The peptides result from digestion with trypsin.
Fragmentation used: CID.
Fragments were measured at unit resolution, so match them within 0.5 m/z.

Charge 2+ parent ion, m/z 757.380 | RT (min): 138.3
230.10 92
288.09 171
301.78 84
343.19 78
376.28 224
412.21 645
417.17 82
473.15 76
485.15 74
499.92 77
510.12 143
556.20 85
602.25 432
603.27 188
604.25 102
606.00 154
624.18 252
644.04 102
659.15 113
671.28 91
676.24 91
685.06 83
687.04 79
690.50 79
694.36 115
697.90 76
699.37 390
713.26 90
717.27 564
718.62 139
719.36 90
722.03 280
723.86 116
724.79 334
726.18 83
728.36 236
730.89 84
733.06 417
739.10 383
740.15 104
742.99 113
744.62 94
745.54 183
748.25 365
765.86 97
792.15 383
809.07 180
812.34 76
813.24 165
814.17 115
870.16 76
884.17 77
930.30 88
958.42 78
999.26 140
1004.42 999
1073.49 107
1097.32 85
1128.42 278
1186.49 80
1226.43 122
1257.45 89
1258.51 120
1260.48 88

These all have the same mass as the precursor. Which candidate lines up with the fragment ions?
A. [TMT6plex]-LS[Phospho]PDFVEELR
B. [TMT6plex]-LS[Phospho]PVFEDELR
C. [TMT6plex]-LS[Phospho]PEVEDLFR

A; [TMT6plex]-LS[Phospho]PDFVEELR. Match counts for b and y ions: 9 for A, 7 for B and 3 for C.

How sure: very strong
Marked peaks: 288.09 y2, 343.19 b1, 412.21 b2-H3PO4, 417.17 y3, 510.12 b2, 624.18 b4-H3PO4, 748.25 prec-H2O^2, 792.15 y6, 1004.42 y8, 1073.49 y9-H3PO4, 1097.32 b7, 1128.42 b8-H3PO4, 1226.43 b8